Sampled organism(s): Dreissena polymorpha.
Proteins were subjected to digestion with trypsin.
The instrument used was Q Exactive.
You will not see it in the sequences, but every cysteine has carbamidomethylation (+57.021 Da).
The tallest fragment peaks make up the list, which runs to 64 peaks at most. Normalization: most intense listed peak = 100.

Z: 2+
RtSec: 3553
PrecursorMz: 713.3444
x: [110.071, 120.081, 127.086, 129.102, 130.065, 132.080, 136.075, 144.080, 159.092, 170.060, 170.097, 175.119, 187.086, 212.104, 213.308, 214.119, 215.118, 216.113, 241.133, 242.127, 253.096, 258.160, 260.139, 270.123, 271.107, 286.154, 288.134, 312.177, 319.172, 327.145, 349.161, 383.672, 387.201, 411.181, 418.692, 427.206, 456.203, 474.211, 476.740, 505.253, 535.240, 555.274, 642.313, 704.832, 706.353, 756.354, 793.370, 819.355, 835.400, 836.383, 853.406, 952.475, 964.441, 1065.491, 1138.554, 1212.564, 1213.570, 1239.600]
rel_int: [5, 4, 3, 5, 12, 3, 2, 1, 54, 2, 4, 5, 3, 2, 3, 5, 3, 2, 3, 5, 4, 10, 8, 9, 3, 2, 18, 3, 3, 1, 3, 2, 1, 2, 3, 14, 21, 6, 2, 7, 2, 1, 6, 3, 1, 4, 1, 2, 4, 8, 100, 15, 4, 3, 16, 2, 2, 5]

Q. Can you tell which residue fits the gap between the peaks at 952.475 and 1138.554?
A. The spacing of 186.079 matches tryptophan (W), whose residue mass is 186.079.

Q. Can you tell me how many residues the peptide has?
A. Number of residues: 11.

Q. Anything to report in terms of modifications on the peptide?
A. Modifications to report: none.

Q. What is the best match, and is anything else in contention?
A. WTWVPNHWSGR (prob. 99%)

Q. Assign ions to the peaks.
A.
ion	m/z
y(1)	175.119
y(3)	319.172
y(4)	505.253
y(5)	642.313
y(6)	756.354
y(7)	853.406
y(7)++	427.206
y(8)	952.475
y(8)++	476.740
y(9)	1138.554
y(10)	1239.600
b(2)	288.134
b(3)	474.211
y(7)-H2O	835.400
y(7)-NH3	836.383
y(7)-NH3++	418.692
b(2)-H2O	270.123
b(3)-H2O	456.203
b(4)-H2O	555.274
a(2)	260.139
precursor-NH3++	704.832
internal-PN	212.104
internal-WV-CO	258.160
internal-WV	286.154
internal-PNH	349.161
internal-TWV	387.201
internal-HWS	411.181
internal-PNHW	535.240
Imm-H	110.071
Imm-W	159.092

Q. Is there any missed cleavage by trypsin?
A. No site was missed.

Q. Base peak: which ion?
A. The ion at m/z 853.406 is y(7), corresponding to the last 7 residues (PNHWSGR), charge 1+.

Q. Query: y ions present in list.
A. y1, y3, y4, y5, y6, y7, y8, y9 and y10.